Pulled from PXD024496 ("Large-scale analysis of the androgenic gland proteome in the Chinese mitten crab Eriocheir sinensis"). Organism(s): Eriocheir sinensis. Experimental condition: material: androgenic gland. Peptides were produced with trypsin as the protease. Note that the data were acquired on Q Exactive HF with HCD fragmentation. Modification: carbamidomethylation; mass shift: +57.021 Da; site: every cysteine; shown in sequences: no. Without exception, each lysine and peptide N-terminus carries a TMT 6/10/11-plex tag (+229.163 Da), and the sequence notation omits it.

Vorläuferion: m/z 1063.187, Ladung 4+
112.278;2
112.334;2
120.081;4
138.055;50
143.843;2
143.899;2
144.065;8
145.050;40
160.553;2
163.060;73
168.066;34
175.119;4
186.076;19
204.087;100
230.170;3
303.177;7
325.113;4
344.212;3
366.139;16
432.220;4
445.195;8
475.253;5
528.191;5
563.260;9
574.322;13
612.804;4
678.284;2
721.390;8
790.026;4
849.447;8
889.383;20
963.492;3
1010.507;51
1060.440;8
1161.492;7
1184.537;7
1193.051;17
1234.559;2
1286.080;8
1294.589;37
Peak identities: 175.119 [y1], 303.177 [y2], 432.220 [y3], 563.260 [y4], 678.284 [y5], 889.383 [y7], 445.195 [y7^2], 1060.440 [y9], 1161.492 [y10], 344.212 [b1], 475.253 [b2], 574.322 [b3], 721.390 [b4], 849.447 [b5], 963.492 [b6], 138.055 [ox HexNAc fragment], 144.065 [ox HexNAc fragment], 168.066 [ox HexNAc-2H2O], 186.076 [ox HexNAc-H2O], 204.087 [ox HexNAc], 366.139 [ox HexHexNAc], 528.191 [ox Hex2HexNAc], 1193.051 [Y0^2], 1294.589 [Y1^2], 120.081 [immonium F], 230.170 [intact tag]
Plausible peptides:
  NMVFQNN[+1864.6342]FTGNPNDMEQR: 90%
PTMs: an N-glycan of composition HexNAc2Hex9 on N7